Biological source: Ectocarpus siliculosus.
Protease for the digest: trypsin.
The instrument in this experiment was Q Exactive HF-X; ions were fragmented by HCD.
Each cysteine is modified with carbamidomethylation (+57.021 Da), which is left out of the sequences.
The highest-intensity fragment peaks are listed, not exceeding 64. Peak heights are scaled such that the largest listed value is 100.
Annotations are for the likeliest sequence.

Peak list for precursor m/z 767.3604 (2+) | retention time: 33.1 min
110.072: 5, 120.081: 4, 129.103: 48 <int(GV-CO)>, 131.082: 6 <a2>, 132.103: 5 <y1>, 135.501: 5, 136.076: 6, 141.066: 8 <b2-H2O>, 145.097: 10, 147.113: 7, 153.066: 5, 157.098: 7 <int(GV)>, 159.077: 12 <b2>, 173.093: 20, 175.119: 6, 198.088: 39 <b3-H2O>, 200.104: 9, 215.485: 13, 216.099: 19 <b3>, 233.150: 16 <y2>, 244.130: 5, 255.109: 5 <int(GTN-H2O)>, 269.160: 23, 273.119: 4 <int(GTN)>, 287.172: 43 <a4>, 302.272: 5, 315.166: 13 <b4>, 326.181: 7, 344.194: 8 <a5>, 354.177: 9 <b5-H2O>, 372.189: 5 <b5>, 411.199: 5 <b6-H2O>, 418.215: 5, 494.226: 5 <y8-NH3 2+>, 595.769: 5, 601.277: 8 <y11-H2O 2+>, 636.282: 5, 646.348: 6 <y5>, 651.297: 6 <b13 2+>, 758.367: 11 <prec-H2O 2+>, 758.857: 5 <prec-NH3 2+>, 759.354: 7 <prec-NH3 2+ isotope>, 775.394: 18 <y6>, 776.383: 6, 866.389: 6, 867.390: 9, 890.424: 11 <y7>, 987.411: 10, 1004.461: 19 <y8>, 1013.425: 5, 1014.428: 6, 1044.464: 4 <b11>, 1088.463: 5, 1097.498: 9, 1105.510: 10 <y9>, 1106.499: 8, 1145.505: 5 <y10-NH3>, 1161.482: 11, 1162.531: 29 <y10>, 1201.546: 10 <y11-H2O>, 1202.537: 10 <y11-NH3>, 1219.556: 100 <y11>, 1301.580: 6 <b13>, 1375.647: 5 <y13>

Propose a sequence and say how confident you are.
GTGVGGTNDEREQTL
Posterior probability: 0.99

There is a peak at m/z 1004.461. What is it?
m/z 1004.461 is labelled y8, which refers to the last 8 residues (NDEREQTL), charge 1+.

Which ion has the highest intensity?
The ion y11 gives the peak at m/z 1219.556; it corresponds to the last 11 residues (GGTNDEREQTL), charge 1+.

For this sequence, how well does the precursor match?
We calculate m/z 767.3606, so the error is -0.3 ppm.